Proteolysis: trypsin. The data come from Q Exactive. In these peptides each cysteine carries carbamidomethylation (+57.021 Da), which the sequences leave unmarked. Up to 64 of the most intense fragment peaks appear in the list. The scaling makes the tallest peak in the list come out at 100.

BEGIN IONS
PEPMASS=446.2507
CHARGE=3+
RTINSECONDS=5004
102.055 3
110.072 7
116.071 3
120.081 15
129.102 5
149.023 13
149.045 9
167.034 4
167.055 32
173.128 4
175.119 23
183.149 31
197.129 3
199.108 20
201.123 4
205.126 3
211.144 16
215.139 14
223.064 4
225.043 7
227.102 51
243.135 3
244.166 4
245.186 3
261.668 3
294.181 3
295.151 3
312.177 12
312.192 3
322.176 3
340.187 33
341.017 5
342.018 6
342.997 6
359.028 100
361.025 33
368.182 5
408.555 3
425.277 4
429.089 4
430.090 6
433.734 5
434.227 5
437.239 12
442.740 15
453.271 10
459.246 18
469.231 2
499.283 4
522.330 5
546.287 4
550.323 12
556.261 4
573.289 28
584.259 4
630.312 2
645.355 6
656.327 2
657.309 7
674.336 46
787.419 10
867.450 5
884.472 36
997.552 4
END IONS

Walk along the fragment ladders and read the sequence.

The precursor ion at m/z 446.2507 carries charge 3+, so its neutral mass is 1335.730 Da.

Series: y; read from: C-terminus; start: water plus a proton (19.018):
y1 175.119: +156.101 = R
y2 312.177: +137.058 = H
y3 459.246: +147.069 = F
y4 573.289: +114.043 = N
y5 674.336: +101.047 = T
y6 787.419: +113.083 = L/I
y7 884.472: +97.053 = P
y8 997.552: +113.080 = L/I
Going from the last y ion to the whole peptide (MH+): 339.19 = a gap that this step does not resolve

Start at 1.007 (a proton) and follow the b series from the N-terminus:
b2 211.144: +210.137 = a gap, perhaps L/I + P
b3 340.187: +129.043 = E
b4 453.271: +113.084 = L/I
b5 550.323: +97.052 = P

These singly charged ions give only part of the sequence: [210.137 Da]ELPLTNFHR. L = Leu or Ile.

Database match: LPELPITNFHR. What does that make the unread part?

210.137 = LP (calculated 210.137)
The whole peptide comes to 1335.730 Da, against 1335.730 measured.

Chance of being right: 0.99
Peak annotations: Imm-E at 102.055, Imm-H at 110.072, Imm-F at 120.081, y1 at 175.119, a2 at 183.149, int IT-18 at 197.129, int PE-28 at 199.108, b2 at 211.144, int IT at 215.139, int PE at 227.102, int EL at 243.135, y2-17 at 295.151, y2 at 312.177, a3 at 312.192, b3-18 at 322.176, b3 at 340.187, y10^3 at 408.555, a4 at 425.277, y7-18^2 at 433.734, y7-17^2 at 434.227, int PELP at 437.239, y7^2 at 442.740, b4 at 453.271, y3 at 459.246, y8^2 at 499.283, a5 at 522.330, b5 at 550.323, y4-17 at 556.261, y4 at 573.289, y5-18 at 656.327, y5-17 at 657.309, y5 at 674.336, y6 at 787.419, y7-17 at 867.450, y7 at 884.472, y8 at 997.552